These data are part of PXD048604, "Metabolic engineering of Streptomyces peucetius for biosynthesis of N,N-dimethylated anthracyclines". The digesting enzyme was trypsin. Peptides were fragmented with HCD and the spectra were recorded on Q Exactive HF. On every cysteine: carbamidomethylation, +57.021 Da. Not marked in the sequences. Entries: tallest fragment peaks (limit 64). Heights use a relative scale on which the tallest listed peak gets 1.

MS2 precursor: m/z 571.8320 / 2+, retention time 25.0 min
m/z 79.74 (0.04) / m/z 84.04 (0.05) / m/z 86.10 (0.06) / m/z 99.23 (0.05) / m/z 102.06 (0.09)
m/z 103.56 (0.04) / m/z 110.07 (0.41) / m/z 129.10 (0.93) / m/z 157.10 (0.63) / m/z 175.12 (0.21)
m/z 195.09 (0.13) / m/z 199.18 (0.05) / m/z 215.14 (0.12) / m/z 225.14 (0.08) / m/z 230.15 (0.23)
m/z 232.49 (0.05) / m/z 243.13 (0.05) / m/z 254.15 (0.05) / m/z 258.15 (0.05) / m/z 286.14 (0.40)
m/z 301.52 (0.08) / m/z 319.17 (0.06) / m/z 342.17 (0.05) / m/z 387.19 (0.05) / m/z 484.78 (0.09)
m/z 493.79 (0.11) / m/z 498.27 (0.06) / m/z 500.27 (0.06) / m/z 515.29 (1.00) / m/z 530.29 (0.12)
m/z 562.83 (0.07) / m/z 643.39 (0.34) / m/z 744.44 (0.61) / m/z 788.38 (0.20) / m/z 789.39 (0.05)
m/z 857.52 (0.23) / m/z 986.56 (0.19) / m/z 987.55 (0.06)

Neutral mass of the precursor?
It comes to 1141.649 Da, via (m/z − 1.00728) × 2.

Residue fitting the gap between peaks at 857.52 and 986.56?
The residue matching the gap of 129.04 is glutamate (E), residue mass 129.04.

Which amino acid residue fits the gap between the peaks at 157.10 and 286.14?
Difference 129.04, in line with glutamate (E) (residue mass 129.04).

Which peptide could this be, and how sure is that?
GVELTKPVGSR - 0.99

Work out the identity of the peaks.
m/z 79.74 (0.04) [?] / m/z 84.04 (0.05) [E-H2O immonium] / m/z 86.10 (0.06) [L/I immonium] / m/z 99.23 (0.05) [?] / m/z 102.06 (0.09) [E immonium]
m/z 103.56 (0.04) [?] / m/z 110.07 (0.41) [?] / m/z 129.10 (0.93) [a2+] / m/z 157.10 (0.63) [b2+] / m/z 175.12 (0.21) [y1+]
m/z 195.09 (0.13) [?] / m/z 199.18 (0.05) [?] / m/z 215.14 (0.12) [int LT] / m/z 225.14 (0.08) [?] / m/z 230.15 (0.23) [int TK]
m/z 232.49 (0.05) [?] / m/z 243.13 (0.05) [?] / m/z 254.15 (0.05) [int PVG] / m/z 258.15 (0.05) [y5++] / m/z 286.14 (0.40) [b3+]
m/z 301.52 (0.08) [?] / m/z 319.17 (0.06) [y3+] / m/z 342.17 (0.05) [?] / m/z 387.19 (0.05) [?] / m/z 484.78 (0.09) [b10++]
m/z 493.79 (0.11) [y9++] / m/z 498.27 (0.06) [y5-NH3+] / m/z 500.27 (0.06) [b5+] / m/z 515.29 (1.00) [y5+] / m/z 530.29 (0.12) [?]
m/z 562.83 (0.07) [prec-H2O++] / m/z 643.39 (0.34) [y6+] / m/z 744.44 (0.61) [y7+] / m/z 788.38 (0.20) [?] / m/z 789.39 (0.05) [?]
m/z 857.52 (0.23) [y8+] / m/z 986.56 (0.19) [y9+] / m/z 987.55 (0.06) [?]